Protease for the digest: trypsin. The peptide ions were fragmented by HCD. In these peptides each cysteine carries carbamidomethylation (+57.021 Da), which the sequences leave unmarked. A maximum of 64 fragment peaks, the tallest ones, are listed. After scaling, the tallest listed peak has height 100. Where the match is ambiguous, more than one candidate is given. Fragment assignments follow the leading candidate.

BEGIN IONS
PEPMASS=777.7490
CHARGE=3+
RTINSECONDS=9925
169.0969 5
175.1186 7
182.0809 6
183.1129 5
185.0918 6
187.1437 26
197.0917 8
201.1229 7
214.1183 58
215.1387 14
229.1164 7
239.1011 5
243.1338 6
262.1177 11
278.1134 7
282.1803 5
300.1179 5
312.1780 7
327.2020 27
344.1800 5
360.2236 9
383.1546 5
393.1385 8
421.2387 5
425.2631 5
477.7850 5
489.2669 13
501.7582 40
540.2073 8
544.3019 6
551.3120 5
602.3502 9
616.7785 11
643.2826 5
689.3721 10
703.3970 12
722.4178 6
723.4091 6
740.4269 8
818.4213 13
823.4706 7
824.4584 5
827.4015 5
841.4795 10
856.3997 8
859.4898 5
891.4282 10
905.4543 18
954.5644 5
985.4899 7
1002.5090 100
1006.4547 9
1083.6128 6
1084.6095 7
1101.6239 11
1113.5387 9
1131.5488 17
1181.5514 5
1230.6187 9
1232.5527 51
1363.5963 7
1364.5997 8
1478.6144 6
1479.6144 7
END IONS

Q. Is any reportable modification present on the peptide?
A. Yes. Modification entry: carbamylation on the N-terminus.

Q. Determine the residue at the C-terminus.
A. Lysine [K].

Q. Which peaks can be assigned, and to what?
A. y9 = 1002.5090 | internal NV = 214.1183 | y9 2+ = 501.7582 | internal LT-CO = 187.1437 | y8 = 905.4543 | y10 = 1131.5488 | internal LT = 215.1387 | y7 = 818.4213 | y4 = 489.2669 | y6 = 703.3970 | b10 = 1101.6239 | b8-H2O = 841.4795 | y5 = 602.3502 | y11 = 1230.6187 | y3 = 360.2236 | y10-H2O = 1113.5387 | b7-H2O = 740.4269 | internal EV = 229.1164 | b10-H2O 13C = 1084.6095 | y9-NH3 = 985.4899 | internal EV-CO = 201.1229 | internal LE = 243.1338 | b10-H2O = 1083.6128 | internal PS = 185.0918 | b5 = 544.3019 | b8 = 859.4898 | internal TLE = 344.1800 | b9-H2O = 954.5644 | b8-H2O 2+ = 421.2387 | b10 2+ = 551.3120 | b9-H2O 2+ = 477.7850 | internal PSD = 300.1179

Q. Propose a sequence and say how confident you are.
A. {"(carb)-TLTGKTITLEVEPSDTIENVK": "good", "TLTGK(carb)TITLEVEPSDTIENVK": "speculative"}

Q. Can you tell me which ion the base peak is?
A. It is y9 at m/z 1002.5090: the last 9 residues (PSDTIENVK), charge 1+.

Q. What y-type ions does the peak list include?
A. y3, y4, y5, y6, y7, y8, y9, y10 and y11.

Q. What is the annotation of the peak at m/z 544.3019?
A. mz=544.3019; ion=b5; description=the first 5 residues (TLTGK), charge 1+

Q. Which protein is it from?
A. Ubiquitin-ribosomal protein eL40 fusion protein (UBA52, P62987), residues 7 to 27 (other genes whose proteins hold it: 3).